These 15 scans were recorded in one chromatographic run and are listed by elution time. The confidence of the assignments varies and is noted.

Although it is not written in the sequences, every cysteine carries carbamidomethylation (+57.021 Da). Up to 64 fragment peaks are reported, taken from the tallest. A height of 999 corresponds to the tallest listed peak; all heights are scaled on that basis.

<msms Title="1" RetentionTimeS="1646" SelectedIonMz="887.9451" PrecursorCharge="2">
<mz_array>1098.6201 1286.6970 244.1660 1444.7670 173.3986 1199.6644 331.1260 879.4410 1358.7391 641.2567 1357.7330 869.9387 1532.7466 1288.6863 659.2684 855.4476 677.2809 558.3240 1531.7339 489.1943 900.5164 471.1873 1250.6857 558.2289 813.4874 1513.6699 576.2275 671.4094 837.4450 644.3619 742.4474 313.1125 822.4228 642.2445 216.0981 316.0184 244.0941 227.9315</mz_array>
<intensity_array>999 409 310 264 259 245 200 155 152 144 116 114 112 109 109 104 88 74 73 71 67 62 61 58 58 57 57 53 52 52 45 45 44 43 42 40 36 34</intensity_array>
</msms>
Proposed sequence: SN(+0.98)QSASTPTSAALGSAVPK
Est. probability: 0.70
Next best: SNQ(+0.98)SASTPTSAALGSAVPK (prob. 0.25)
The site of the modification is ambiguous.
Species: Ferrimicrobium acidiphilum
Peak annotations (first sequence): y2 at 244.17 | y6 at 558.32 | y7 at 671.41 | y8 at 742.45 | y9 at 813.49 | y10 at 900.52 | y12 at 1098.62 | y13 at 1199.66 | y14 at 1286.70 | y15 at 1357.73 | y16 at 1444.77 | b3 at 331.13 | b5 at 489.19 | b6 at 576.23 | b7 at 677.28 | b17 at 1531.73 | b3-H2O at 313.11 | b5-H2O at 471.19 | b7-H2O at 659.27 | precursor-NH3++ at 879.44 | internal-QS at 216.10 | internal-N(+0.98)Q at 244.09 | y15 M+1 at 1358.74 | b17 M+1 at 1532.75

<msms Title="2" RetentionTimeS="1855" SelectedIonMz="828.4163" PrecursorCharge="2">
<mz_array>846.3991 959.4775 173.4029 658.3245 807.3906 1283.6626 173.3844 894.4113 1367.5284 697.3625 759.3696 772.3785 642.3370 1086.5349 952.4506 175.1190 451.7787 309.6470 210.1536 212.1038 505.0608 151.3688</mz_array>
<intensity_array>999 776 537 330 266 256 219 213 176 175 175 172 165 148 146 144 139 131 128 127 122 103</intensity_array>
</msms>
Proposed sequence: SDLGPNLISTPQ(+0.98)GAER
Est. probability: 0.80
Next best: anything else (prob. 0.20)
Peak annotations: y1 at 175.12 | y6 at 658.32 | y7 at 759.37 | y8 at 846.40 | y9 at 959.48 | y12 at 1283.66 | y12++ at 642.34 | b7 at 697.36 | internal-PN at 212.10

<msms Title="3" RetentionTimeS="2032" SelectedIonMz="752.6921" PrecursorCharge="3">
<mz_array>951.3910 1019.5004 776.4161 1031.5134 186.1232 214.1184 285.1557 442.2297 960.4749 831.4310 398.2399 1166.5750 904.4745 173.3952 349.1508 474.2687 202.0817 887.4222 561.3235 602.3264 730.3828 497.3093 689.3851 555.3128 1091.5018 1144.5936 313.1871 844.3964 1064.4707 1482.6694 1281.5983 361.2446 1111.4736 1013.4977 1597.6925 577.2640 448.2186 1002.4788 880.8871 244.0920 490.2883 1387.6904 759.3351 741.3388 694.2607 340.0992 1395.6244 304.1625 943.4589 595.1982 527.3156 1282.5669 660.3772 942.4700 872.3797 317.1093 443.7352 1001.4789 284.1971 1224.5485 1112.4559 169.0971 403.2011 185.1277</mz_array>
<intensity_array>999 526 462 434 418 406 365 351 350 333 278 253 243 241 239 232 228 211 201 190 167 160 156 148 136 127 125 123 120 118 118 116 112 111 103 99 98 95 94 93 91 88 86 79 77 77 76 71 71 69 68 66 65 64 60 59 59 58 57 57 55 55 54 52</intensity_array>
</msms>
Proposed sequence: SNFVEYQDQLAETQQGLER at M+1
Est. probability: 0.99
Next best: none
Cleavages seen: 13 of 18
Species: Ferrimicrobium acidiphilum
Order taken from the database: S1-N2, Y6-Q7, D8-Q9, G16-L17, E18-R19
Peak annotations: y2 at 304.16 | y4 at 474.27 | y5 at 602.33 | y6 at 730.38 | y7 at 831.43 | y8 at 960.47 | y9 at 1031.51 | y10 at 1144.59 | y12 at 1387.69 | b2 at 202.08 | b3 at 349.15 | b4 at 448.22 | b5 at 577.26 | b9 at 1111.47 | b10 at 1224.55 | y8-H2O at 942.47 | y8-NH3 at 943.46 | y9-H2O at 1013.50 | internal-QLA at 313.19 | internal-QLAE at 442.23

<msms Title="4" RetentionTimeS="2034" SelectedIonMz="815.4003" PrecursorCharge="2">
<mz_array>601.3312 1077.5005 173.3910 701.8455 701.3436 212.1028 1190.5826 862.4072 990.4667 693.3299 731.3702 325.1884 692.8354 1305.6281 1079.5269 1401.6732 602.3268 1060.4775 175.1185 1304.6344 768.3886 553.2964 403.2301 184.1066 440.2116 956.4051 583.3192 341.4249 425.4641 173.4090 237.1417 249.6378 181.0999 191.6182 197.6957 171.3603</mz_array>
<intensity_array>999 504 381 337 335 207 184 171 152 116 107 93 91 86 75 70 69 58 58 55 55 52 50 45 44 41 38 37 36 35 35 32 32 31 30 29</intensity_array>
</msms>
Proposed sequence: IDPNLSQMQ(+0.98)AQIDR
Est. probability: 0.95
Next best: none
Cleavages seen: 10 of 13
Species: Ferrimicrobium acidiphilum
Order taken from the database: I1-D2, A10-Q11, I12-D13
Peak annotations: y1 at 175.12 | y3 at 403.23 | y5 at 602.33 | y6 at 731.37 | y7 at 862.41 | y8 at 990.47 | y9 at 1077.50 | y10 at 1190.58 | y11 at 1304.63 | y12 at 1401.67 | y12++ at 701.34 | b4 at 440.21 | b5 at 553.30 | b7 at 768.39 | y9-NH3 at 1060.48 | y12-NH3++ at 692.84 | internal-PN-CO at 184.11 | internal-PN at 212.10 | internal-PNL at 325.19 | y12++ M+1 at 701.85 | y11 M+1 at 1305.63

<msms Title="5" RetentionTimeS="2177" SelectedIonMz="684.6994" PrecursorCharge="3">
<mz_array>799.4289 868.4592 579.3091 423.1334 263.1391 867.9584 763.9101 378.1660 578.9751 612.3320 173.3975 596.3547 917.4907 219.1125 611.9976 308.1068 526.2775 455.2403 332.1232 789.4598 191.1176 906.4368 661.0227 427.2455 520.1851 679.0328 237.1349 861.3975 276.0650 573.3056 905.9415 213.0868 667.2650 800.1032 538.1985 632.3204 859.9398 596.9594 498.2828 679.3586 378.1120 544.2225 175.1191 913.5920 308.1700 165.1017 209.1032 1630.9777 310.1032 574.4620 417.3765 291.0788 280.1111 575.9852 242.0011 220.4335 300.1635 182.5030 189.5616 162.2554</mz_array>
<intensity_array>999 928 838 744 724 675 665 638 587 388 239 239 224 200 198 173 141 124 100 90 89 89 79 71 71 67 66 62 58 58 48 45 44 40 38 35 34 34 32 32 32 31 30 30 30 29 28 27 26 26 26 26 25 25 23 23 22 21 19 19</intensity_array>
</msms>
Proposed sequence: AFVHAGYN(+0.98)VFRPIFVGTR
Est. probability: 0.85
Next best: anything else (prob. 0.15)
Cleavages seen: 8 of 17
Species: Ferrimicrobium acidiphilum
Order taken from the database: G6-N8, V9-R11, P12-T17
Peak annotations: y1 at 175.12 | y7 at 789.46 | y10++ at 596.35 | y13++ at 763.91 | y14++ at 799.43 | y15++ at 867.96 | y15+++ at 578.98 | y16++ at 917.49 | y16+++ at 612.00 | y17+++ at 661.02 | b2 at 219.11 | b4 at 455.24 | b5 at 526.28 | b8 at 861.40 | b11++ at 632.32 | a2 at 191.12 | a4 at 427.25 | a5 at 498.28 | internal-VHA at 308.17 | internal-YN(+0.98)V at 378.17 | y15+++ M+1 at 579.31 | y16+++ M+1 at 612.33 | y15++ M+1 at 868.46

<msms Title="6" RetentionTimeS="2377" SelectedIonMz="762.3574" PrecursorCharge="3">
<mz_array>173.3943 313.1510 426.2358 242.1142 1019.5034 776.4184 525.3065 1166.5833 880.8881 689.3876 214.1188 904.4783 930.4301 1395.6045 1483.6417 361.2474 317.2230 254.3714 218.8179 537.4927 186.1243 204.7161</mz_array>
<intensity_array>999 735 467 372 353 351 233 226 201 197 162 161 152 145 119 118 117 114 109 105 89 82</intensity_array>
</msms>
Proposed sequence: (+27.99)-NVAIVYDSNDFDQSQAETLK
Est. probability: 0.85
Next best: anything else (prob. 0.15)
Cleavages seen: 10 of 19
Species: Ferrimicrobium acidiphilum
Order taken from the database: N1-V2, Y6-D10, Q15-E17, T18-K20
Peak annotations: y3 at 361.25 | y6 at 689.39 | y7 at 776.42 | y8 at 904.48 | y9 at 1019.50 | y10 at 1166.58 | y15++ at 880.89 | y16++ at 930.43 | b2 at 242.11 | b3 at 313.15 | b4 at 426.24 | b5 at 525.31 | a2 at 214.12

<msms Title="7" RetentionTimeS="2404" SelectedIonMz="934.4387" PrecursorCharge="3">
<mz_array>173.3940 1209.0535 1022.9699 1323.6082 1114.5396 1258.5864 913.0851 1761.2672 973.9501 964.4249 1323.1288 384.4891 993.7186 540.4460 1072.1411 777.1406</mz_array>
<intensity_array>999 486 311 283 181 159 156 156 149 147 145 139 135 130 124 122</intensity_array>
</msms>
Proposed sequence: GVEVGDSLVEEQMIDQCQ(+0.98)HLLDTGK
Est. probability: 0.20
Next best: GVEVGDSLVEEQ(+0.98)MIDQCQHLLDTGK (prob. 0.20); GVEVGDSLVEEQMIDQ(+0.98)CQHLLDTGK (prob. 0.15); anything else (prob. 0.45)
The site of the modification is ambiguous.
Peak annotations (first sequence): y17++ at 1022.97 | y21++ at 1209.05 | y22++ at 1258.59 | y16-H2O++ at 964.42

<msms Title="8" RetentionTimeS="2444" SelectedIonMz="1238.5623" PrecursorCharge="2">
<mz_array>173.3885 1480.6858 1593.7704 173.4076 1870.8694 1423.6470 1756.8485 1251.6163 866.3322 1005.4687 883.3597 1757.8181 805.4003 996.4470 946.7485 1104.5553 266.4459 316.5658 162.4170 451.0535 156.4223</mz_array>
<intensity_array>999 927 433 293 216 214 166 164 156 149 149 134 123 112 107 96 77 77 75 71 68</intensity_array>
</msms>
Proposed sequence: SDQFQNYIGGDFVEAQ(+0.98)ADETLK
Est. probability: 0.80
Next best: anything else (prob. 0.20)
Peak annotations: y7 at 805.40 | y9 at 1005.47 | y10 at 1104.56 | y11 at 1251.62 | y13 at 1423.65 | y14 at 1480.69 | y15 at 1593.77 | y16 at 1756.85 | y17 at 1870.87 | b7 at 883.36 | b8 at 996.45 | b7-NH3 at 866.33

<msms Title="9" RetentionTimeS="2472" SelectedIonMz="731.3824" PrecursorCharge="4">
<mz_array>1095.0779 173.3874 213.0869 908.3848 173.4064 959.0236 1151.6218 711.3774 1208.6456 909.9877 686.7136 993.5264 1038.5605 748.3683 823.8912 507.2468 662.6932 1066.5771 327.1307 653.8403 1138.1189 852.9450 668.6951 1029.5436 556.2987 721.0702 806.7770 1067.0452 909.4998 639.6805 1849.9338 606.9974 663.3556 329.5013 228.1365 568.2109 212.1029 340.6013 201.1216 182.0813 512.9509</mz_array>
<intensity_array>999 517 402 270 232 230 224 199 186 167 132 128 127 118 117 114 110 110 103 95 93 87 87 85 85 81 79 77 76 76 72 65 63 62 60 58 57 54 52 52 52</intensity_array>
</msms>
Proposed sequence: WVDWHVVHQLGHPILVSAGGINPDIY
Est. probability: 0.90
Next best: none
Cleavages seen: 8 of 25
Species: Ferrimicrobium acidiphilum
Order taken from the database: W1-I14, L15-V16, A18-G19, P23-I25
Peak annotations: y1 at 182.08 | y4 at 507.25 | b14++ at 852.95 | b16++ at 959.02 | b16+++ at 639.68 | b17+++ at 668.70 | b19++ at 1066.58 | b19+++ at 711.38 | b20++ at 1095.08 | b21++ at 1151.62 | b22++ at 1208.65 | b17-H2O++ at 993.53 | b18-NH3++ at 1029.54 | internal-NP at 212.10 | internal-PD at 213.09 | internal-IN at 228.14 | internal-NPD at 327.13

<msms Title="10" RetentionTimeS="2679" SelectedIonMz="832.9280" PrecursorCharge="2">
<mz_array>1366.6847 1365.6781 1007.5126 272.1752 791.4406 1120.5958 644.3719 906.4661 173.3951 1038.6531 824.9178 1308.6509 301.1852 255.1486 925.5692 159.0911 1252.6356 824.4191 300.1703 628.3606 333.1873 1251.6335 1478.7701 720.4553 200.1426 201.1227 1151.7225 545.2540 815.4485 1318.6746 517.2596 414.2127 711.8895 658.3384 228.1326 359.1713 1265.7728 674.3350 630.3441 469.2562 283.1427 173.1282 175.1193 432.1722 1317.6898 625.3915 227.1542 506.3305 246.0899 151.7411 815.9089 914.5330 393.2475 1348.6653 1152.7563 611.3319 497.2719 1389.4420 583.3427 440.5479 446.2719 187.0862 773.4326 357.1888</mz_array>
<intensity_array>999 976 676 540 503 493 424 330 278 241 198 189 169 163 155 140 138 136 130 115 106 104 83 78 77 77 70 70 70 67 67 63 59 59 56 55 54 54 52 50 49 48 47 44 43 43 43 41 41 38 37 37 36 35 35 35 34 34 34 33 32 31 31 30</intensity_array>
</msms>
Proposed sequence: WLGGMLTN(+0.98)FPTIASR
Est. probability: 0.99
Next best: none
Cleavages seen: 12 of 14
Species: Ferrimicrobium acidiphilum
Order taken from the database: P10-T11, A13-S14
Peak annotations: y1 at 175.12 | y3 at 333.19 | y4 at 446.27 | y6 at 644.37 | y7 at 791.44 | y8 at 906.47 | y9 at 1007.51 | y10 at 1120.60 | y11 at 1251.63 | y12 at 1308.65 | y13 at 1365.68 | y14 at 1478.77 | b2 at 300.17 | b3 at 357.19 | b4 at 414.21 | b5 at 545.25 | b6 at 658.34 | y7-H2O at 773.43 | y13-NH3 at 1348.67 | y13-H2O++ at 674.34 | a2 at 272.18 | a5 at 517.26 | a6 at 630.34 | precursor-NH3++ at 824.42 | internal-LGG at 228.13 | internal-GGM at 246.09 | internal-LGGM at 359.17 | immonium W at 159.09 | precursor-NH3++ M+1 at 824.92 | y11 M+1 at 1252.64 | y13 M+1 at 1366.68

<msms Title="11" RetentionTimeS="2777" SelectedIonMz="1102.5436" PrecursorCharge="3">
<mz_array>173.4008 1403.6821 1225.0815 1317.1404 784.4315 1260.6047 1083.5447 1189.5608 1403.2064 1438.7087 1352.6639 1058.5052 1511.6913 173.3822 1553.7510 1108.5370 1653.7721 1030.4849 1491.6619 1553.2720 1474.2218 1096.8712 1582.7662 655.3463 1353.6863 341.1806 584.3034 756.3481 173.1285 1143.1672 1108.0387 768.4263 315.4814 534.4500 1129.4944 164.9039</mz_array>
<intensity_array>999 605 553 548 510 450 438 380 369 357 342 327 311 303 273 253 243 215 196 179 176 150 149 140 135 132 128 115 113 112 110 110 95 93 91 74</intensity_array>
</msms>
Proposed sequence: no peptide assigned

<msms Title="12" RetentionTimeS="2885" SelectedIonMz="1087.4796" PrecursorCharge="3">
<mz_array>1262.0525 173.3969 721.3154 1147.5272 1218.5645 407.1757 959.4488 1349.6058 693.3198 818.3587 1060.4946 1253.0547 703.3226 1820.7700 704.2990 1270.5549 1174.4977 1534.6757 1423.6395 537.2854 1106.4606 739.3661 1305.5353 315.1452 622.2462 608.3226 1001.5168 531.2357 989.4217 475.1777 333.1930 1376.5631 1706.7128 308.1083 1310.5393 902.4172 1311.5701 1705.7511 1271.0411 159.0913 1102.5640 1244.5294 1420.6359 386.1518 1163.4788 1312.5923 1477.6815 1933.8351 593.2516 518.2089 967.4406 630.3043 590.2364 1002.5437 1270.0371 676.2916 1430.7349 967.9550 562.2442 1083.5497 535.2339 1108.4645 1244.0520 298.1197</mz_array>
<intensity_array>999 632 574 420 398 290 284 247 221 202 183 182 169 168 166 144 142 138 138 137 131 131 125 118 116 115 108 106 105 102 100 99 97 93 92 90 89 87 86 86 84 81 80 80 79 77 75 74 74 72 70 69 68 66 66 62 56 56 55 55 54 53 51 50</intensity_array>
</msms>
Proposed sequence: WQCFVP(+15.99)CGAGFLNGNGGAMASTGYMAGFWK at M+2
Est. probability: 0.50
Next best: WQCFVPCGAGFLNGNGGAM(+15.99)ASTGYMAGFWK at M+2 (prob. 0.40); WQCFVPCGAGFLNGN(+0.98)GGAM(+15.99)ASTGYMAGFWK at M+1 (prob. 0.05)
Species: Ferrimicrobium acidiphilum
Peak annotations (first sequence): y2 at 333.19 | y4 at 537.29 | y5 at 608.32 | y6 at 739.37 | y7 at 902.42 | y8 at 959.45 | y9 at 1060.49 | y10 at 1147.53 | y11 at 1218.56 | y12 at 1349.61 | y13 at 1420.64 | y15 at 1534.68 | y17 at 1705.75 | b2 at 315.15 | b3 at 475.18 | b4 at 622.25 | b5 at 721.32 | b2-NH3 at 298.12 | b15-H2O at 1706.71 | b17-H2O at 1820.77 | a5 at 693.32 | internal-CF at 308.11 | internal-CFV at 407.18 | internal-QCFV at 535.23 | immonium W at 159.09

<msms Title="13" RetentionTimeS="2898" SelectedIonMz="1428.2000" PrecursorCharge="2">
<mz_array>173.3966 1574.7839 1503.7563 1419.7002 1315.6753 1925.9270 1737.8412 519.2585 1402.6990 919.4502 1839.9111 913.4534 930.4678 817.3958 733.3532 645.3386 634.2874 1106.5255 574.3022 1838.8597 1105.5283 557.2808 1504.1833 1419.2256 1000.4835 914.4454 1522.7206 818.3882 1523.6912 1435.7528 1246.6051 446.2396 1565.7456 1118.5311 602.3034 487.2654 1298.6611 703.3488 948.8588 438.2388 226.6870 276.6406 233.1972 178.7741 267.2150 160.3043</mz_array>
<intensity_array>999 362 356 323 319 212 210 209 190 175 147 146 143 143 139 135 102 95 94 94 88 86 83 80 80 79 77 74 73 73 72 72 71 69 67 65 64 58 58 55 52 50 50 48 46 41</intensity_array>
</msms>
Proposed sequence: FLNAQAGDLSTYATSPIWSVVDGPW(+31.99)K
Est. probability: 0.85
Next best: anything else (prob. 0.15)
Cleavages seen: 16 of 25
Species: Ferrimicrobium acidiphilum
Order taken from the database: F1-A4, G7-D8, P16-I17, S19-V20, G23-K26
Peak annotations: y4 at 519.26 | y5 at 634.29 | y6 at 733.35 | y8 at 919.45 | y9 at 1105.53 | y11 at 1315.68 | y12 at 1402.70 | y13 at 1503.76 | y14 at 1574.78 | y15 at 1737.84 | y16 at 1838.86 | y17 at 1925.93 | b4 at 446.24 | b5 at 574.30 | b6 at 645.34 | b8 at 817.40 | b9 at 930.47 | b11 at 1118.53 | y11-NH3 at 1298.66 | b5-NH3 at 557.28 | b9-NH3 at 913.45 | b10-NH3 at 1000.48 | b15-H2O at 1522.72 | b15-NH3 at 1523.69 | precursor-NH3++ at 1419.70 | y9 M+1 at 1106.53

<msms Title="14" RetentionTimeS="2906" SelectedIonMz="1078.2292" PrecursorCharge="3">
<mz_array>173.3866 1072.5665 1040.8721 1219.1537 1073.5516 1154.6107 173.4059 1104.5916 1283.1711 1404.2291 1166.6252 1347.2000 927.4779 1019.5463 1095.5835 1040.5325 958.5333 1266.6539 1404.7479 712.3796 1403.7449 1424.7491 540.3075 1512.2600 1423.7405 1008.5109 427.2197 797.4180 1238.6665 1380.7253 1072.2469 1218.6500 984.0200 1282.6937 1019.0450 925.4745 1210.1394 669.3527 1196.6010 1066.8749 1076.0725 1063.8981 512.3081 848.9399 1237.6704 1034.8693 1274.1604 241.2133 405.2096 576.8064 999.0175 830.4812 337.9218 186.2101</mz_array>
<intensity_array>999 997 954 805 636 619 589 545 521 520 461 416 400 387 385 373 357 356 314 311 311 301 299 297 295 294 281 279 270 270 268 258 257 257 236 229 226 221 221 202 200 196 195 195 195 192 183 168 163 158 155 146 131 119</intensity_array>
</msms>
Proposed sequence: LPSELQQQTGLAIMQ(+0.98)GIWAAHQQILATER
Est. probability: 0.90
Next best: none
Cleavages seen: 17 of 28
Species: Ferrimicrobium acidiphilum
Order taken from the database: L1-E4, Q8-T9, M14-Q15, G16-I17, Q23-A26, T27-R29
Peak annotations: y3 at 405.21 | y7 at 830.48 | y8 at 958.53 | y9 at 1095.58 | y10 at 1166.63 | y11 at 1237.67 | y12 at 1423.74 | y12++ at 712.38 | y14++ at 797.42 | y16++ at 927.48 | y17++ at 984.02 | y18++ at 1019.55 | y19++ at 1076.07 | y20++ at 1104.59 | y22++ at 1219.15 | y23++ at 1283.17 | y24++ at 1347.20 | y25++ at 1403.74 | b4 at 427.22 | b5 at 540.31 | b12 at 1266.65 | y22-H2O++ at 1210.14 | y23-H2O++ at 1274.16 | b9-NH3 at 1008.51 | a5 at 512.31 | precursor-H2O+++ at 1072.25 | precursor-NH3+++ at 1072.57 | y11 M+1 at 1238.67 | y12 M+1 at 1424.75

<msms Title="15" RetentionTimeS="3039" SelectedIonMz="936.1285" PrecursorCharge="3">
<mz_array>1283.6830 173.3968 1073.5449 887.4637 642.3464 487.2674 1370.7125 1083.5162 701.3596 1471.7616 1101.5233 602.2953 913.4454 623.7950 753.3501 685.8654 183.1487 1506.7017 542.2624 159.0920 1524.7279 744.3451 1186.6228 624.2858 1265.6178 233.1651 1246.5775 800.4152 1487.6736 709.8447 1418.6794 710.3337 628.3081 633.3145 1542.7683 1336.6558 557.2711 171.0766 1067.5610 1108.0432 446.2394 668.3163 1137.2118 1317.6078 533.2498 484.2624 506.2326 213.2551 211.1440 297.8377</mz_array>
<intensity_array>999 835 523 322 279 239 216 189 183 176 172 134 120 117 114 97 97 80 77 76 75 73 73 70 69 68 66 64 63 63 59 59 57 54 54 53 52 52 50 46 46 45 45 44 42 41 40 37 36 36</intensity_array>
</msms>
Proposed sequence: FLNAQ(-17.03)AGDLSTYATSPIWSVVDGPWK
Est. probability: 0.60
Next best: FLN(-17.03)AQAGDLSTYATSPIWSVVDGPWK (prob. 0.15); anything else (prob. 0.25)
The site of the modification is ambiguous.
Peak annotations (first sequence): y4 at 487.27 | y5 at 602.30 | y6 at 701.36 | y8 at 887.46 | y9 at 1073.54 | y10 at 1186.62 | y11 at 1283.68 | y11++ at 642.35 | y12 at 1370.71 | y12++ at 685.87 | y13 at 1471.76 | b4 at 446.24 | b5 at 557.27 | b6 at 628.31 | b9 at 913.45 | b11 at 1101.52 | b7-NH3 at 668.32 | b11-H2O at 1083.52 | b12-H2O at 1246.58 | b13-H2O at 1317.61 | b14-H2O at 1418.68 | b15-NH3 at 1506.70 | a2 at 233.17 | internal-PI-CO at 183.15 | internal-PI at 211.14 | immonium W at 159.09

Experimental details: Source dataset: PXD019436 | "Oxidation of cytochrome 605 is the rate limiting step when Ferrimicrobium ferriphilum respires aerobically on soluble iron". Species: Ferrimicrobium acidiphilum DSM 19497. The study asks which respiratory proteins let the acidophilic actinobacterium Ferrimicrobium acidiphilum oxidise extracellular ferrous iron, combining in situ absorbance kinetics on intact cells with genomic and proteomic analysis. For the proteome, a single cell pellet was digested and fractionated offline into 12 fractions, each analysed by LC-MS/MS. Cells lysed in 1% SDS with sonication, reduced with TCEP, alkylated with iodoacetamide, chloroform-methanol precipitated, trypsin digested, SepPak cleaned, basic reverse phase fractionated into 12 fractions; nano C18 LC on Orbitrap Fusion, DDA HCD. Sample conditions: run type: fraction series; strain: DSM 19497; material: cells; fraction: basic reverse phase fraction 06. For digestion, trypsin was used. Note that the data were acquired on Orbitrap Fusion with HCD fragmentation.